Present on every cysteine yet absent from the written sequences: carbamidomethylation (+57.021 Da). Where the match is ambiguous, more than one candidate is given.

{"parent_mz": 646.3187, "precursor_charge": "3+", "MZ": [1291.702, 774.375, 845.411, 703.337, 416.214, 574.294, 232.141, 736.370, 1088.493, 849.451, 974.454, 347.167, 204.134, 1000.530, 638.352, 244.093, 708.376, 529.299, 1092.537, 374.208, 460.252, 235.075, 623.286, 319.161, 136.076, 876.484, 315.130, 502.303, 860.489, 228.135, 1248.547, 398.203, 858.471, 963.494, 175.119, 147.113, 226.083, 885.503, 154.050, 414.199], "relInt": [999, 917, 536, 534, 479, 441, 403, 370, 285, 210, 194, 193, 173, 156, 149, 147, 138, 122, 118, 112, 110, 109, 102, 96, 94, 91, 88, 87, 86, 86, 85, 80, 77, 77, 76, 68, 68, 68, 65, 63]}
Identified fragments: y7 774.375; y8 845.411; y6 703.337; y5 574.294; y2 232.141; b6 736.370; y10 1088.493; b7 849.451; y9 974.454; y3 347.167; int. NE 244.093; a6 708.376; b9 1092.537; int. PYI 374.208; y4 460.252; b2 235.075; b5 623.286; immonium Y 136.076; int. NEA 315.130; int. KPYI 502.303; int. IN 228.135; b8 963.494; y1 175.119; int. NE-H2O 226.083
Putative IDs:
1) SM[+15.9949]KPYIINEAAENIDGR (prob. 99%)
PTMs: oxidation on M2
Explained intensity: 66%
Bonds covered: 13 of 16
Protein: succinate dehydrogenase (sdhB, A0A2K5APY3)
Location: 115-131
Taxon: Candidatus Nitrosocaldus
Observed mass: 1935.934 Da

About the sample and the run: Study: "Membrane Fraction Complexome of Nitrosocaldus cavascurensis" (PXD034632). Sample origin: Candidatus Nitrosocaldus cavascurensis. Conditions of this sample: material: cell membrane fraction; medium: freshwater medium with 1 mM ammonium chloride and 1 mM pyruvate; setting: bioreactor batch culture at 68 °C, pH 7.0; extract: n-dodecyl-beta-D-maltoside solubilized membrane proteins, blue-native PAGE gel bands. Enzyme: trypsin. Data acquired on Q Exactive HF. The peak lists were processed by MaxQuant, which moves fragments of known charge to their 1+ m/z.